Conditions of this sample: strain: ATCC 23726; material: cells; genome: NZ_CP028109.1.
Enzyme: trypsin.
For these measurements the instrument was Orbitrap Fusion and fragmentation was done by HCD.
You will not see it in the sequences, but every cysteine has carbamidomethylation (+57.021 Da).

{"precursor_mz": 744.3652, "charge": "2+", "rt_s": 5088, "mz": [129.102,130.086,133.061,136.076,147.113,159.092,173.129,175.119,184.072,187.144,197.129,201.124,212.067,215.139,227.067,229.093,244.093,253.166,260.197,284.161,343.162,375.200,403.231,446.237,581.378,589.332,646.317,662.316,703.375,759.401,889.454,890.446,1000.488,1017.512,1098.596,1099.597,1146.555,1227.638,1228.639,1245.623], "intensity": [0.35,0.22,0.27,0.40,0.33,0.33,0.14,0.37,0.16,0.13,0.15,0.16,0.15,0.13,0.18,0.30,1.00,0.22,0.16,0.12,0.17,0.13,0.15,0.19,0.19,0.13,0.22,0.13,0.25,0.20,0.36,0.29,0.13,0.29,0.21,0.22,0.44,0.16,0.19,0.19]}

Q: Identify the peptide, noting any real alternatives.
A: NNWNSILAEANNK
How sure: very strong, 99%

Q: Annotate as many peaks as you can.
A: 147.113 y1; 375.200 y3; 446.237 y4; 646.317 y6; 759.401 y7; 229.093 b2; 129.102 y1-H2O; 130.086 y1-NH3; 212.067 b2-NH3; 159.092 imm. W
Probably co-isolated: DQVEQWNSVLDR (2+), giving 175.119 y1; 244.093 b2; 343.162 b3; 403.231 y3; 589.332 y5; 703.375 y6; 889.454 y7; 1017.512 y8; 1146.555 y9; 1245.623 y10